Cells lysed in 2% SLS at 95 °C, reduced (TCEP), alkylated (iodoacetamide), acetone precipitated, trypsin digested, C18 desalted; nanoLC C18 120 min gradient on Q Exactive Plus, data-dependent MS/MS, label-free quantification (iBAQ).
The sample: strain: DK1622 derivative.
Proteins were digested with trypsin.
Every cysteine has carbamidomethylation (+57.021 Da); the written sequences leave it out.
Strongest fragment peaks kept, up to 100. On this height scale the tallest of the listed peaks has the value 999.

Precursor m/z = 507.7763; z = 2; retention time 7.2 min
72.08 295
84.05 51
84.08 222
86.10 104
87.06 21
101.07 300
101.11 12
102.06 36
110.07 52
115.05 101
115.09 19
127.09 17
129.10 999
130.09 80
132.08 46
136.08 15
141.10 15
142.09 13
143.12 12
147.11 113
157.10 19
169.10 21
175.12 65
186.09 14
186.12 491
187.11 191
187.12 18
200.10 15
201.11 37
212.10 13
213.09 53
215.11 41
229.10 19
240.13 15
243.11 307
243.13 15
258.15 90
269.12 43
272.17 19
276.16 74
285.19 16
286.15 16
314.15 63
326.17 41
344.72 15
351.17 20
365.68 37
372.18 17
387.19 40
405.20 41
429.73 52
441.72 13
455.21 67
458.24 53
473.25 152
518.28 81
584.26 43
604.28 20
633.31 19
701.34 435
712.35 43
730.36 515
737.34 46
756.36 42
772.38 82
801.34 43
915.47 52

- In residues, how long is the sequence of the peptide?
  A total of 9 residues.

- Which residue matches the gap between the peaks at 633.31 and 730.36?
  With a residue mass of 97.05, proline (P) matches the gap of 97.05.

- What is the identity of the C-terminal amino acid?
  Residue: lysine (K).

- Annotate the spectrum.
  147.11 is y1 | 276.16 is y2 | 405.20 is y3 | 518.28 is y4 | 633.31 is y5 | 730.36 is y6 | 365.68 is y6^2 | 429.73 is y7^2 | 915.47 is y8 | 458.24 is y8^2 | 157.10 is b2 | 285.19 is b3 | 130.09 is y1-17 | 258.15 is y2-18 | 387.19 is y3-18 | 712.35 is y6-18 | 240.13 is b5-18^2 | 129.10 is a2 | 186.12 is GK internal | 213.09 is PD internal | 243.13 is IE internal | 326.17 is PDI internal | 372.18 is IEE internal | 455.21 is PDIE internal | 584.26 is PDIEE internal | 72.08 is V immonium | 84.05 is E-18 immonium | 84.08 is K-17 immonium | 86.10 is L/I immonium | 101.11 is K immonium | 102.06 is E immonium | 187.12 is GK internal iso1

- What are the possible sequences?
  VGKPDIEEK
Reliability: near certain
Likely co-fragmented peptide: GGQAPMPSNR (2+), giving 115.05 is b2 | 175.12 is y1 | 243.11 is b3 | 314.15 is b4 | 473.25 is y4 | 604.28 is y5 | 701.34 is y6 | 772.38 is y7